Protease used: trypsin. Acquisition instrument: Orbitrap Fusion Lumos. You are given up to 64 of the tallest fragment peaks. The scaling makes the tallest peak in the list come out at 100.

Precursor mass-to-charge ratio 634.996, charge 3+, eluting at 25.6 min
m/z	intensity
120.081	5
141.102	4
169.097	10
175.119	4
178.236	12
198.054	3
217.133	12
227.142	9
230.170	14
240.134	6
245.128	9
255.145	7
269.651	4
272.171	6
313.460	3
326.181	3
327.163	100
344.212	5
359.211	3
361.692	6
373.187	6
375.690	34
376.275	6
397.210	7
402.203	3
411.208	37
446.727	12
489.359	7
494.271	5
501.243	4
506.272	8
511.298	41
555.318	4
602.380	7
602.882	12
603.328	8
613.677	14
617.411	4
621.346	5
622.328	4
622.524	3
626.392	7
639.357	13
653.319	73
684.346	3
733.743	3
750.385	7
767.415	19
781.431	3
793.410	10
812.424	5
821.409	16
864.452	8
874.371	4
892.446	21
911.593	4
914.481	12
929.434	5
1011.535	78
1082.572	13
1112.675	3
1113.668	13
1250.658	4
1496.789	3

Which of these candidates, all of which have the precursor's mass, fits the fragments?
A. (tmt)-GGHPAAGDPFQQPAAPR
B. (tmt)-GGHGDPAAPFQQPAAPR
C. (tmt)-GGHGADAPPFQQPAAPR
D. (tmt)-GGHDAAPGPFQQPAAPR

Best fit: B
Ion matches (b and y): 11 for A, 19 for B, 12 for C and 11 for D.

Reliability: 99%
Peak identities:
ion	m/z
y1	175.119
y2	272.171
y5	511.298
y6	639.357
y7	767.415
y8	914.481
y9	1011.535
y9 2+	506.272
y10	1082.572
y12	1250.658
b2	344.212
b4 2+	269.651
b5	653.319
b5 2+	327.163
b6 2+	375.690
b7	821.409
b7 2+	411.208
b8	892.446
b8 2+	446.727
y2-NH3	255.145
y3-NH3	326.181
y5-NH3	494.271
y6-NH3	622.328
b7-H2O 2+	402.203
a7	793.410
a8	864.452
internal PA-CO	141.102
internal PA	169.097
internal PF-CO	217.133
internal PAA	240.134
internal PF	245.128
internal PFQ	373.187
internal PFQQ	501.243
imm(F)	120.081
whole tag	230.170